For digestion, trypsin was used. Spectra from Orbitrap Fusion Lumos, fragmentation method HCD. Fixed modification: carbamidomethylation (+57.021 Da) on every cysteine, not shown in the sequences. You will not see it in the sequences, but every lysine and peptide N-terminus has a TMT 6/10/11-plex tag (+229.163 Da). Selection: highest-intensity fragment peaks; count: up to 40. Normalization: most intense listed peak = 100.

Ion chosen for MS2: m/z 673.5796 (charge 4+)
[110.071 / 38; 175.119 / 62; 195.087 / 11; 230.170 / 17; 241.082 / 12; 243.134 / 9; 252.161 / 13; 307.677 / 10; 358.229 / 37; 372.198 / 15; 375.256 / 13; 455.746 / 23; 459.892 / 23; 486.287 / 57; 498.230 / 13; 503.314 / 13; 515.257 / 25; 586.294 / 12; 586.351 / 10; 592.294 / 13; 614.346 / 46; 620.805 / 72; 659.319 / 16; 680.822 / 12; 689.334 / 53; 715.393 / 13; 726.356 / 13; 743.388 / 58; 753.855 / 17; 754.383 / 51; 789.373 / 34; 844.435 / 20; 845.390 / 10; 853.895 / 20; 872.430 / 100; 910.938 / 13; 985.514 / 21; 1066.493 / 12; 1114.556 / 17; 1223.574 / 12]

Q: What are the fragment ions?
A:
175.119 → y1
515.257 → y4
586.294 → y5
754.383 → y7
455.746 → y8(2+)
592.294 → y11(2+)
620.805 → y12(2+)
689.334 → y13(2+)
459.892 → y13(3+)
753.855 → y14(2+)
789.373 → y15(2+)
853.895 → y16(2+)
358.229 → b1
486.287 → b2
614.346 → b3
743.388 → b4
872.430 → b5
985.514 → b6
1114.556 → b7
726.356 → b10(2+)
498.230 → y4-NH3
1223.574 → y12-NH3
680.822 → y13-NH3(2+)
845.390 → y16-NH3(2+)
586.351 → a3
715.393 → a4
844.435 → a5
195.087 → HG internal
243.134 → EL internal
110.071 → imm. H
230.170 → intact tag

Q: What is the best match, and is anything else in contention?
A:
1. QQQEELEAEHGTGDRPAAPQDR, probability 99%

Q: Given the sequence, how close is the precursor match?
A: m/z (calc) = 673.5785; error = +1.7 ppm.

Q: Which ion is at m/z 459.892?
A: m/z 459.892 corresponds to y13(3+), i.e. the last 13 residues (HGTGDRPAAPQDR), charge 3+.

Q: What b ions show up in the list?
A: b1, b2, b3, b4, b5, b6, b7 and b10.

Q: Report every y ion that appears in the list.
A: y1, y4, y5, y7, y8, y11, y12, y13, y14, y15 and y16.